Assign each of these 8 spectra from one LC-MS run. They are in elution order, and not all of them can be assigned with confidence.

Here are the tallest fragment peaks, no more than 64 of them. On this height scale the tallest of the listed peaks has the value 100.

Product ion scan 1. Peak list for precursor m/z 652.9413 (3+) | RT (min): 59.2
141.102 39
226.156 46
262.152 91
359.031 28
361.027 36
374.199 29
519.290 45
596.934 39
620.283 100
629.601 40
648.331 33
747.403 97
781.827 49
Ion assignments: y2 +SR 262.152, y4 +KE 519.290, y5 +E 648.331, y6 +V 747.403, y6²⁺ 374.199, y13-H3PO4²⁺ 781.827, a2 141.102, p-H3PO4³⁺ 620.283, internal PK 226.156
Top hit: APKS[Phospho]DEEDEEVEKESR [good, 90%]

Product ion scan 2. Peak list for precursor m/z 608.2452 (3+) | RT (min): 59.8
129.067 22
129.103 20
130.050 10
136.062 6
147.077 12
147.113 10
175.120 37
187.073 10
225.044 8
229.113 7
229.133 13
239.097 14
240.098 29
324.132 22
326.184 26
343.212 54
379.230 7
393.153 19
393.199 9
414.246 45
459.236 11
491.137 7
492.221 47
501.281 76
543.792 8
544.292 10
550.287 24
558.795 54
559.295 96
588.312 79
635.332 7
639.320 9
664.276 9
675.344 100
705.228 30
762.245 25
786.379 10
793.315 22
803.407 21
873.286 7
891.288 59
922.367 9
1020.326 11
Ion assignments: y1 +R 175.120, y3 +PA 343.212, y4 +A 414.246, y5 +S 501.281, y6 +S 588.312, y7 +S 675.344, y8 +Q 803.407, b1 +[Acetyl]-S 130.050, b2 +G 187.073, b3 +H 324.132, b4 +S[Phospho] 491.137, b6 +VD 705.228, b7 +G 762.245, b8 +E 891.288, b9 +E 1020.326, y2-NH3 229.133, y3-NH3 326.184, y8-NH3 786.379, y8-H2O²⁺ 393.199, b4-H3PO4 393.153, b5-H3PO4 492.221, b7-H3PO4 664.276, b8-H3PO4 793.315, b8-H2O 873.286, b9-H3PO4 922.367
Top hit: [Acetyl]-SGHS[Phospho]VDGEEQSSSAPAR [firm, 98%]

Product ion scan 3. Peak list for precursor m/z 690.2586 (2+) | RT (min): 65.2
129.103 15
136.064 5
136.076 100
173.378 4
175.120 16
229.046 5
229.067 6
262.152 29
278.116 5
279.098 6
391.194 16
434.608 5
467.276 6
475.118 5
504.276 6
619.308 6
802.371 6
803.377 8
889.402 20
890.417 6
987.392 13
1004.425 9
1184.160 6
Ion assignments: y1 +R 175.120, y2 +S 262.152, y3 +E 391.194, y4 +L 504.276, y5 +D 619.308, y8 +SNS[Phospho] 987.392, b3 +GGY 278.116, y7-H3PO4 802.371, y8-H3PO4 889.402, y9-H3PO4 1004.425, internal YD 279.098, Imm-Y 136.076
Top hit: GGYDSNS[Phospho]DLESR [good, 90%]; else GGYDS[Phospho]NSDLESR [speculative, 10%]
Too few site-determining ions to place the modification firmly.

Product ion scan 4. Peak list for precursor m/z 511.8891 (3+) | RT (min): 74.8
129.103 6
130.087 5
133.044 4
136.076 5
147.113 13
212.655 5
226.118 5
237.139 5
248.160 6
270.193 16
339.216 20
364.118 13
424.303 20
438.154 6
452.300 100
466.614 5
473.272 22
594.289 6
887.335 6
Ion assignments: y1 +K 147.113, y2 +T 248.160, y4 +PQ 473.272, y4²⁺ 237.139, y7 +SC[Carbamidomethyl]S[Phospho] 887.335, b2 +RI 270.193, y1-H2O 129.103, y1-NH3 130.087, b3-H3PO4 339.216, b4-H3PO4 452.300, internal PQ 226.118, Imm-C(cam) 133.044
Top hit: RIS[Phospho]IPSC[Carbamidomethyl]S[Phospho]PQTK [fair, 80%]; else RIS[Phospho]IPS[Phospho]C[Carbamidomethyl]SPQTK [speculative, 20%]
Too few site-determining ions to place the modification firmly.

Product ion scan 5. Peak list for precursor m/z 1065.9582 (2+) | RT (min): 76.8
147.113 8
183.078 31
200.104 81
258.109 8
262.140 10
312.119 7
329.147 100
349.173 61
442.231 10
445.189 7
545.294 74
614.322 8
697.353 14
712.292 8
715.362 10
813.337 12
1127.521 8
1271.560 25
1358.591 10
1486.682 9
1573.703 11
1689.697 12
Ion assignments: y1 +K 147.113, y2 +D 262.140, y3 +S 349.173, y5 +PV 545.294, y6 +S[Phospho] 712.292, y7 +T 813.337, y12 1271.560, y13 +S 1358.591, y16 +SDE 1689.697, b2 +AQ 200.104, b3 +E 329.147, b4 +L 442.231, y6-H3PO4 614.322, y7-H3PO4 715.362, b2-NH3 183.078, b3-NH3 312.119, internal QE 258.109
Top hit: AQELSDESGSNSITS[Phospho]PVSDK [firm, 98%]

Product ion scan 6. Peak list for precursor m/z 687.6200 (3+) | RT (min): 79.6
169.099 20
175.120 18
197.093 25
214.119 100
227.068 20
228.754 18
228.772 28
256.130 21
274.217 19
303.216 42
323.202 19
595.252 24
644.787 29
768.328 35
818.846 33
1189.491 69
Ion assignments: y1 +R 175.120, y2 +K 303.216, b2 +VN 214.119, y10-H3PO4 1189.491, y10-H3PO4²⁺ 595.252, y11-H3PO4²⁺ 644.787, y13-H3PO4²⁺ 768.328, y14-H3PO4²⁺ 818.846, b2-NH3 197.093
Top hit: VNLTSC[Carbamidomethyl]VVS[Phospho]DDEDEDKR [good, 90%]

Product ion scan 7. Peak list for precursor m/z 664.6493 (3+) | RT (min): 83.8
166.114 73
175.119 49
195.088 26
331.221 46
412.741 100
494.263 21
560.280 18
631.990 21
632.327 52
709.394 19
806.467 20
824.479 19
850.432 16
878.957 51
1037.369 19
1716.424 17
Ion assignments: y1 +R 175.119, y2 +R 331.221, y2²⁺ 166.114, y7 824.479, y7²⁺ 412.741, b2 +HG 195.088, y7-H2O 806.467, y16-H3PO4²⁺ 878.957, b9-H2O 1037.369, p-H3PO4³⁺ 631.990, internal PPAID 494.263
Top hit: HGS[Phospho]VDYSQTLPPAIDRR [tentative, 60%]; else HGSVDYS[Phospho]QTLPPAIDRR [speculative, 20%]; else HGSVDYSQT[Phospho]LPPAIDRR [speculative, 10%]
Too few site-determining ions to place the modification firmly.

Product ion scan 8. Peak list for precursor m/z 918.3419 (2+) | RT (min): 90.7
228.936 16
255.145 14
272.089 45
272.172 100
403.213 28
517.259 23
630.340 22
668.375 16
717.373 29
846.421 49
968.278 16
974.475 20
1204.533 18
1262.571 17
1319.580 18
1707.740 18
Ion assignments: y2 +PR 272.172, y3 +M 403.213, y4 +N 517.259, y5 +L 630.340, y6 +S 717.373, y7 +E 846.421, y8 +Q 974.475, y10 +DD 1204.533, y2-NH3 255.145, b3-H3PO4 272.089
Top hit: SDS[Phospho]FDDDQESLNMPR [good, 85%]; else S[Phospho]DSFDDDQESLNMPR [speculative, 15%]
Too few site-determining ions to place the modification firmly.

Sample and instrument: Sample from Caenorhabditis elegans. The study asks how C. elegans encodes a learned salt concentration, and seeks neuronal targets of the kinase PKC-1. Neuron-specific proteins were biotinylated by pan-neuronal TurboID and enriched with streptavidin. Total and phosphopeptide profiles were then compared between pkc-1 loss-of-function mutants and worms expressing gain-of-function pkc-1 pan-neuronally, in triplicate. Sample details: material: whole animals, neuronal proteins labelled by TurboID; genotype: pan-neuronal pkc-1(A160E) gain of function; pan-neuronal TurboID; time: young adult; extract: streptavidin-enriched proteins, phosphopeptides. The digesting enzyme was trypsin. Fragmentation: HCD; instrument: Q Exactive HF.